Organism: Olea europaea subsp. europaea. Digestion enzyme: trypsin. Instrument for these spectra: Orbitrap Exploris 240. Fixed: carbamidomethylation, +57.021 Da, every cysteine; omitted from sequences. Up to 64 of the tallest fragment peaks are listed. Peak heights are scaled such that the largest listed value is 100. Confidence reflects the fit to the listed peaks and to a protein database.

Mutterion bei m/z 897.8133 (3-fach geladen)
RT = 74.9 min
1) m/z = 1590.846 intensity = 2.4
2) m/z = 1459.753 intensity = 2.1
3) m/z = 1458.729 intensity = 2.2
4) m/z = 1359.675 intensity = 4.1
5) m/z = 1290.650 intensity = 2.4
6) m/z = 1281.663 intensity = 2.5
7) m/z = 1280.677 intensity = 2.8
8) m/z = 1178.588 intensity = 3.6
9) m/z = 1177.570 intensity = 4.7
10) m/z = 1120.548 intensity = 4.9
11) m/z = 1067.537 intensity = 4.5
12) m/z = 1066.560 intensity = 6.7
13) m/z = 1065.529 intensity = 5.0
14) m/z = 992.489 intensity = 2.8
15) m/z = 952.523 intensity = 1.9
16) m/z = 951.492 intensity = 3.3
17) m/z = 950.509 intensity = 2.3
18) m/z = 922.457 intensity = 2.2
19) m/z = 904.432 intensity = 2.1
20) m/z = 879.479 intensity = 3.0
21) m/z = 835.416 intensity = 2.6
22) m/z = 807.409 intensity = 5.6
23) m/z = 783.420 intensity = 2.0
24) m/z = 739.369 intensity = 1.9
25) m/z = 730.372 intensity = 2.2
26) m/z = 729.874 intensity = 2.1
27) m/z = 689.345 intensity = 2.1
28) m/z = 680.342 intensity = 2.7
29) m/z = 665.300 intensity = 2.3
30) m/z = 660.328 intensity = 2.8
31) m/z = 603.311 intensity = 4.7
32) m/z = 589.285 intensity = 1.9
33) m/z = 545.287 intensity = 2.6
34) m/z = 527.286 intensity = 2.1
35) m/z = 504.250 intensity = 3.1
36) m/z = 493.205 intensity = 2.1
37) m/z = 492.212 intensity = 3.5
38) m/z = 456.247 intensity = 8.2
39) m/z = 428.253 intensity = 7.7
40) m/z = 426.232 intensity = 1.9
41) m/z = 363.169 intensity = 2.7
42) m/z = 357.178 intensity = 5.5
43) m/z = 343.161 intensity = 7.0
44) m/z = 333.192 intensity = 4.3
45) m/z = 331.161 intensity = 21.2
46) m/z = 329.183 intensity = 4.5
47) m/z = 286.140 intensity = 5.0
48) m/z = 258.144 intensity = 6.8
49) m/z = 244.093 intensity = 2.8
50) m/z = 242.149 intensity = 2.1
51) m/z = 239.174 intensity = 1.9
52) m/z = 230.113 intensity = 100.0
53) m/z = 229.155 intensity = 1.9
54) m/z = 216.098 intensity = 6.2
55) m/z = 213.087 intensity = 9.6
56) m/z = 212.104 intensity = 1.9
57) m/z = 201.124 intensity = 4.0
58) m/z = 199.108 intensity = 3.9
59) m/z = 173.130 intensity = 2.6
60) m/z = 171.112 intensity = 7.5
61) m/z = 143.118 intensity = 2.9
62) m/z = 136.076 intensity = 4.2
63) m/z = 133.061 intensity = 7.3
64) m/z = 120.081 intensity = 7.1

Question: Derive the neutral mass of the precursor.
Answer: Computed: 2690.418 Da. Method: (m/z − 1.00728) × 3.

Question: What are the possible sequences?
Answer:
1. AVDGIFGFGQQGLSVISQLSSIGVTPN (prob. 90%)

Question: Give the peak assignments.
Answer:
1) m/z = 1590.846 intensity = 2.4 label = ?
2) m/z = 1459.753 intensity = 2.1 label = ?
3) m/z = 1458.729 intensity = 2.2 label = b15-18
4) m/z = 1359.675 intensity = 4.1 label = b14-18
5) m/z = 1290.650 intensity = 2.4 label = b13
6) m/z = 1281.663 intensity = 2.5 label = ?
7) m/z = 1280.677 intensity = 2.8 label = ?
8) m/z = 1178.588 intensity = 3.6 label = ?
9) m/z = 1177.570 intensity = 4.7 label = b12
10) m/z = 1120.548 intensity = 4.9 label = b11
11) m/z = 1067.537 intensity = 4.5 label = ?
12) m/z = 1066.560 intensity = 6.7 label = ?
13) m/z = 1065.529 intensity = 5.0 label = ?
14) m/z = 992.489 intensity = 2.8 label = b10
15) m/z = 952.523 intensity = 1.9 label = ?
16) m/z = 951.492 intensity = 3.3 label = ?
17) m/z = 950.509 intensity = 2.3 label = ?
18) m/z = 922.457 intensity = 2.2 label = ?
19) m/z = 904.432 intensity = 2.1 label = ?
20) m/z = 879.479 intensity = 3.0 label = ?
21) m/z = 835.416 intensity = 2.6 label = ?
22) m/z = 807.409 intensity = 5.6 label = b8
23) m/z = 783.420 intensity = 2.0 label = ?
24) m/z = 739.369 intensity = 1.9 label = ?
25) m/z = 730.372 intensity = 2.2 label = ?
26) m/z = 729.874 intensity = 2.1 label = ?
27) m/z = 689.345 intensity = 2.1 label = ?
28) m/z = 680.342 intensity = 2.7 label = ?
29) m/z = 665.300 intensity = 2.3 label = ?
30) m/z = 660.328 intensity = 2.8 label = b7
31) m/z = 603.311 intensity = 4.7 label = b6
32) m/z = 589.285 intensity = 1.9 label = ?
33) m/z = 545.287 intensity = 2.6 label = ?
34) m/z = 527.286 intensity = 2.1 label = ?
35) m/z = 504.250 intensity = 3.1 label = ?
36) m/z = 493.205 intensity = 2.1 label = ?
37) m/z = 492.212 intensity = 3.5 label = ?
38) m/z = 456.247 intensity = 8.2 label = b5
39) m/z = 428.253 intensity = 7.7 label = a5
40) m/z = 426.232 intensity = 1.9 label = ?
41) m/z = 363.169 intensity = 2.7 label = ?
42) m/z = 357.178 intensity = 5.5 label = ?
43) m/z = 343.161 intensity = 7.0 label = b4
44) m/z = 333.192 intensity = 4.3 label = ?
45) m/z = 331.161 intensity = 21.2 label = y3
46) m/z = 329.183 intensity = 4.5 label = internal ISQ
47) m/z = 286.140 intensity = 5.0 label = b3
48) m/z = 258.144 intensity = 6.8 label = a3
49) m/z = 244.093 intensity = 2.8 label = ?
50) m/z = 242.149 intensity = 2.1 label = internal QL
51) m/z = 239.174 intensity = 1.9 label = ?
52) m/z = 230.113 intensity = 100.0 label = y2
53) m/z = 229.155 intensity = 1.9 label = ?
54) m/z = 216.098 intensity = 6.2 label = internal SQ
55) m/z = 213.087 intensity = 9.6 label = y2-17
56) m/z = 212.104 intensity = 1.9 label = y2-18
57) m/z = 201.124 intensity = 4.0 label = internal LS
58) m/z = 199.108 intensity = 3.9 label = internal TP
59) m/z = 173.130 intensity = 2.6 label = internal LS-28
60) m/z = 171.112 intensity = 7.5 label = b2
61) m/z = 143.118 intensity = 2.9 label = a2
62) m/z = 136.076 intensity = 4.2 label = ?
63) m/z = 133.061 intensity = 7.3 label = y1
64) m/z = 120.081 intensity = 7.1 label = imm. F

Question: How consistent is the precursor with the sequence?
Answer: The error is +9.8 ppm relative to the theoretical m/z of 897.8045.

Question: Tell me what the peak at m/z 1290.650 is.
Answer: Peak m/z 1290.650 -> b13: the first 13 residues (AVDGIFGFGQQGL), charge 1+.

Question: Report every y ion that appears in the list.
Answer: y1, y2 and y3.

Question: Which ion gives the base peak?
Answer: The peak at m/z 230.113 is assigned to y2, which represents the last 2 residues (PN), charge 1+.